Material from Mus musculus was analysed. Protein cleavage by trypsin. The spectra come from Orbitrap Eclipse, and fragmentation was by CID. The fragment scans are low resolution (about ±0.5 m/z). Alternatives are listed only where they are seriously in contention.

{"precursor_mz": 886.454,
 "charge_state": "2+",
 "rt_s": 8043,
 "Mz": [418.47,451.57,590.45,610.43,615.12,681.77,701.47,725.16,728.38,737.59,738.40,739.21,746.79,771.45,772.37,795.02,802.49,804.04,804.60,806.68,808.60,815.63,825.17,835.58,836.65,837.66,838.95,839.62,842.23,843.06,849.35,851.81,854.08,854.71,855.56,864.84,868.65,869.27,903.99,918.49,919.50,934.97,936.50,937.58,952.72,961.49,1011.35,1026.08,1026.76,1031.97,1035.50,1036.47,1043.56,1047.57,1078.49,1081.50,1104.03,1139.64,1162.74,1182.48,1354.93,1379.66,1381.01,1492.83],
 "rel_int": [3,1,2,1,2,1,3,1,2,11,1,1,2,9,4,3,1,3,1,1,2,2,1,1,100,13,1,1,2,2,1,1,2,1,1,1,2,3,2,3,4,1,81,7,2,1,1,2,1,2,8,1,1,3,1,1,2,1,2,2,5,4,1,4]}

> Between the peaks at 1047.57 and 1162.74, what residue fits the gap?
Difference 115.17, in line with aspartate (D) (residue mass 115.03).

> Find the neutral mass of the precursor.
The calculation (m/z − 1.00728) × 2 returns 1770.893 Da.

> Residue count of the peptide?
The peptide has 13 residues.

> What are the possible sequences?
[TMTpro]-ITAFVPNDGC[Carbamidomethyl]LNF, probability 0.99

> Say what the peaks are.
b1 at 418.47 | b3 at 590.45 | b4 at 737.59 | b4 iso1 at 738.40 | b5 at 836.65 | b5 iso1 at 837.66 | y8-H2O at 918.49 | y8-NH3 at 919.50 | y8 at 936.50 | y8 iso1 at 937.58 | y9 at 1035.50 | y9 iso1 at 1036.47 | b7 at 1047.57 | b8 at 1162.74 | b10 at 1379.66 | b11 at 1492.83

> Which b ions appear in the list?
b1, b3, b4, b5, b7, b8, b10 and b11.

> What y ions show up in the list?
y8 and y9.